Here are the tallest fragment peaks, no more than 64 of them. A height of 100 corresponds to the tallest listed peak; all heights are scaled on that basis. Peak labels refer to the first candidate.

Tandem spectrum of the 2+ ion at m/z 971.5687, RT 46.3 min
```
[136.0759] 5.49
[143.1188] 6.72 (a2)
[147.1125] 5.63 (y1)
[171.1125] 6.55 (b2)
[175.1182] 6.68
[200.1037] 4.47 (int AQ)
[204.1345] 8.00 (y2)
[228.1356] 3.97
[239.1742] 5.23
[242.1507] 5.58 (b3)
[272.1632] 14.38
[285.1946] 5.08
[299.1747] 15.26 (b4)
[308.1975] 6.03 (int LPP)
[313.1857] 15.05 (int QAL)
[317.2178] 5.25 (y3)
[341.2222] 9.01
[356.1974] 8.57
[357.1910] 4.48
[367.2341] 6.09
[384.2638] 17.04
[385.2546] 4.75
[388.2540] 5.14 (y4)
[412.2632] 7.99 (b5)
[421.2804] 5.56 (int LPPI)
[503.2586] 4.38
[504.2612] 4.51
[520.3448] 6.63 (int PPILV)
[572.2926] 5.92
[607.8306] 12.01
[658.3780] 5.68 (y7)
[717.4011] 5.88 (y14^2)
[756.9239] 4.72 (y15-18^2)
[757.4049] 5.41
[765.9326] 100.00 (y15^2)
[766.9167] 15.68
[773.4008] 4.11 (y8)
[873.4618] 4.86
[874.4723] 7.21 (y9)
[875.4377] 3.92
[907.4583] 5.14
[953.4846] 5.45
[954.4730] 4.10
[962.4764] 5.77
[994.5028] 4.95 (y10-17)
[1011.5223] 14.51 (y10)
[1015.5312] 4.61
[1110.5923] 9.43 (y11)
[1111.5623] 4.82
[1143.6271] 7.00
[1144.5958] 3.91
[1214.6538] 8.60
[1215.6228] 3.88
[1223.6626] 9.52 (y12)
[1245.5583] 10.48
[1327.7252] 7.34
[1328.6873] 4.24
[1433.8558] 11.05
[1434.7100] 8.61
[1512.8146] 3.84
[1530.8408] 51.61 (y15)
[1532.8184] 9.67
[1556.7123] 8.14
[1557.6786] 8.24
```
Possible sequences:
- VAAGLPPILVHTDAAQALGK: very high, 99%
Calculated mass: 1941.1047 Da | Error: +9.3 ppm | Bond coverage: 15 of 19 | Observed mass: 1941.123 Da

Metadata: The sample material stems from Homo sapiens. Sample details: material: kidney biopsy, formalin-fixed paraffin-embedded; clinical group: focal segmental glomerulosclerosis (children). Digestion protease: trypsin. Instrument: Q Exactive HF, HCD.